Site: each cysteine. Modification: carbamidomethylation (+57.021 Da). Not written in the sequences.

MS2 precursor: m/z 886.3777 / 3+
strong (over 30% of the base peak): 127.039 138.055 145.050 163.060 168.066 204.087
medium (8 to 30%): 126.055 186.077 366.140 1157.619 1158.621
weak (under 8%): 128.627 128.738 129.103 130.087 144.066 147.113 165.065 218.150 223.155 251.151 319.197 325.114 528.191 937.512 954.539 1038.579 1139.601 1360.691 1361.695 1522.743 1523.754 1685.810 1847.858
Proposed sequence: HLN[Glycan:HexNAc2Hex8]GTITAK
Estimated probability: 90%
Modified residues: an N-glycan of composition HexNAc2Hex8 on N3 | Elemental formula: C105H177N15O63 | Calculated monoisotopic mass: 2656.1108 Da | Precursor error: +0.2 ppm | Share of listed intensity explained: 54% | Measured neutral mass: 2656.111 Da
What each peak is:
  147.113 y1
  218.150 y2
  319.197 y3
  251.151 b2
  129.103 y1-H2O
  130.087 y1-NH3
  223.155 a2
  138.055 HexNAc fragment
  144.066 HexNAc fragment
  168.066 HexNAc-2H2O
  186.077 HexNAc-H2O
  204.087 HexNAc
  366.140 HexHexNAc
  528.191 Hex2HexNAc
  954.539 Y0
  1157.619 Y1
  1360.691 Y2
  1522.743 Y3
  1158.621 Y1+i
  1361.695 Y2+i

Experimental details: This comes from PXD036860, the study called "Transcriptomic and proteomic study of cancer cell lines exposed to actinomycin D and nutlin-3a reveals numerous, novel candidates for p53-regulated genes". Species: Homo sapiens. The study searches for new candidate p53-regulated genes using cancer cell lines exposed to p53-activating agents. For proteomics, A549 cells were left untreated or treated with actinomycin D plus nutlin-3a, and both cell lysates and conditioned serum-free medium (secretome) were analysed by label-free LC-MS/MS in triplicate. The sample: strain: A549; time: 48 h; medium: DMEM + 10% FBS 24 h, then serum-free DMEM 24 h. Digestion enzyme: trypsin. The spectra come from Q Exactive, and fragmentation was by HCD.